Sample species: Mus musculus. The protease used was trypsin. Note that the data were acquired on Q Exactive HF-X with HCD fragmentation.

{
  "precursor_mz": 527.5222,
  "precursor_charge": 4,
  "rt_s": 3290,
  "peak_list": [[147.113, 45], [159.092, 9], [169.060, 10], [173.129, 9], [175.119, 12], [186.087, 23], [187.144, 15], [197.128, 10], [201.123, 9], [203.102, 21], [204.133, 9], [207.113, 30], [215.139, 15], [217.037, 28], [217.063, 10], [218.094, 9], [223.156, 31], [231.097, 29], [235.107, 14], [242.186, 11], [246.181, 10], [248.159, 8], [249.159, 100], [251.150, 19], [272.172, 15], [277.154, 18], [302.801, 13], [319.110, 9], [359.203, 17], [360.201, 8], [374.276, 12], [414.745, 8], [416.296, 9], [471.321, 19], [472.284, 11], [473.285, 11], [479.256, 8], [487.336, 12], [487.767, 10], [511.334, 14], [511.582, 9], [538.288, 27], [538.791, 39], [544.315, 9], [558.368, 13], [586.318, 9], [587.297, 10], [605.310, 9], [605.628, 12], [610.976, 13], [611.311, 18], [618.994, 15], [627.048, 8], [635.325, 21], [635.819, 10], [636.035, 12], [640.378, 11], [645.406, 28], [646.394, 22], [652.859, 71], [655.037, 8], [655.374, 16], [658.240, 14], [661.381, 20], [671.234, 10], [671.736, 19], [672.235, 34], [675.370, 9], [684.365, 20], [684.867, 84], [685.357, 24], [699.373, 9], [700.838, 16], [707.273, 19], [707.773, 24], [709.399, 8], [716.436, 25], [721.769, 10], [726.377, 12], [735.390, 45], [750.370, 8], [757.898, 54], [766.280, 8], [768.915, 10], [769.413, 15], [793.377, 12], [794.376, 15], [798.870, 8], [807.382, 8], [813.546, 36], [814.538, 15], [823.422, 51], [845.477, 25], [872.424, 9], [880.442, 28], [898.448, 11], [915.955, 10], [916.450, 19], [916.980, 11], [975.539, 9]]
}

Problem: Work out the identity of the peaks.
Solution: 147.113: y1, 246.181: y2, 249.159: a2, 277.154: b2, 374.276: y3, 511.334: y4, 587.297: y14^3, 605.310: b10^2, 610.976: y15^3, 611.311: y15^3+i, 640.378: y5, 684.365: y11^2, 757.898: y12^2, 769.413: y6, 798.870: b13^2, 823.422: y13^2, 880.442: y14^2, 915.955: y15^2, 916.450: y15^2+i

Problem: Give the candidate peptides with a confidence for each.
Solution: LYANMFERLAEEEHKVK
ID confidence: very high, 99%
Other possibilities: none close

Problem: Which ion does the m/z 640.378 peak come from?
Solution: The peak at m/z 640.378 comes from y5, that is, the last 5 residues (EHKVK), charge 1+.